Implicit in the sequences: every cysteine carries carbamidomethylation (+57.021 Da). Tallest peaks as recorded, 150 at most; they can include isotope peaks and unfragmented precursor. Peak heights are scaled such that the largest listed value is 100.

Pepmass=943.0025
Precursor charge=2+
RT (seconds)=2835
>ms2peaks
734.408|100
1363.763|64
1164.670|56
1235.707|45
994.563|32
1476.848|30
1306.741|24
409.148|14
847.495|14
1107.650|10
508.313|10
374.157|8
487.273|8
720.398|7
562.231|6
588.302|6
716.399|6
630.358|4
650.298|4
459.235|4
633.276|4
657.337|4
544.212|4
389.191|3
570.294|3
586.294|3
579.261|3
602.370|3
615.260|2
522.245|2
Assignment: W[+3.9949]AM[+15.9949]LGAAGIFIPEFLTK
Confidence: 0.90
Modifications: oxidation to kynurenine on W1 and oxidation on M3; Formula: C90H137N19O23S; Error: +2.6 ppm; Matched intensity: 84%; Cleavages seen: 10 of 16; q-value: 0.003; Order not shown by the fragments: W1-M3, P12-E13, F14-K17
Ion assignments:
508.313,y4
579.261,b5
588.302,internal-PEFLT
650.298,b6
657.337,b7-CH4SO
716.399,y6-H2O
734.408,y6
847.495,y7
994.563,y8
1107.650,y9
1164.670,y10
1235.707,y11
1306.741,y12
1363.763,y13
1476.848,y14

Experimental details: Species: Arabidopsis thaliana. The sample: strain: Col-0; time: 2.5 weeks growth; medium: soil, 16 hour photoperiod. The peptides come from proteins digested with trypsin. Spectra from Q Exactive.